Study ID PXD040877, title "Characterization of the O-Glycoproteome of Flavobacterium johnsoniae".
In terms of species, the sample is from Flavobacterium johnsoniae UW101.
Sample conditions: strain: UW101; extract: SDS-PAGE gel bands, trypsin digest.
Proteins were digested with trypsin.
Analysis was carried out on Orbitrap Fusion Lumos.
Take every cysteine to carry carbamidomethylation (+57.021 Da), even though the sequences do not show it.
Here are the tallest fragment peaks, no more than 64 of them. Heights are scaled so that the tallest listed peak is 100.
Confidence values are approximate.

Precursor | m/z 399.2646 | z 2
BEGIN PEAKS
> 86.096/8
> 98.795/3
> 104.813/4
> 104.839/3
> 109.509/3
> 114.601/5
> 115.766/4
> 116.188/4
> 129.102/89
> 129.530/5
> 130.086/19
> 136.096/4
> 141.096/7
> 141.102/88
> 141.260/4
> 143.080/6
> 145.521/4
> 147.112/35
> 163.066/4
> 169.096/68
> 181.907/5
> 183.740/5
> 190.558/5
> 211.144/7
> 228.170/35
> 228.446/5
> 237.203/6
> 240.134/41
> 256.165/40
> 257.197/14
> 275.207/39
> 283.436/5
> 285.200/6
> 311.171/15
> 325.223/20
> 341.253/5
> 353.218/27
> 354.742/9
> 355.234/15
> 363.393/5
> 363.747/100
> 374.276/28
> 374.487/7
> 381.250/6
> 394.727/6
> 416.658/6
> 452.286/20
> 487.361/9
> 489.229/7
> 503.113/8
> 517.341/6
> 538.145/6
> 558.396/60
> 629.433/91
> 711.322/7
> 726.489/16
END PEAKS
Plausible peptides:
1) APAAIVKK | 99%
Mods: none | Elemental formula: C37H68N10O9 | Calculated monoisotopic mass: 796.5171 Da | Precursor error: -3.0 ppm | Intensity explained: 82% | Source protein: Peptidase families S8 and S53, subtilisin, kexin, sedolisin (Fjoh_1190, A5FKP7) | Position in protein: 37-44 | Taxon: Flavobacterium johnsoniae | Precursor neutral mass: 796.515 Da | Order not fixed by the main ion series: none
Annotation: 363.747 (y7^2); 629.433 (y6); 129.102 (y1-H2O); 141.102 (a2); 169.096 (b2); 558.396 (y5); 240.134 (b3); 256.165 (int(AAI)); 275.207 (y2); 228.170 (int(VK)); 147.112 (y1); 374.276 (y3); 353.218 (int(PAAI)); 452.286 (int(PAAIV)); 130.086 (y1-NH3); 726.489 (y7); 311.171 (b4); 355.234 (y7-NH3^2); 257.197 (y2-H2O); 487.361 (y4); 86.096 (immonium L/I); 143.080 (int(AA)); 341.253 (int(IVK))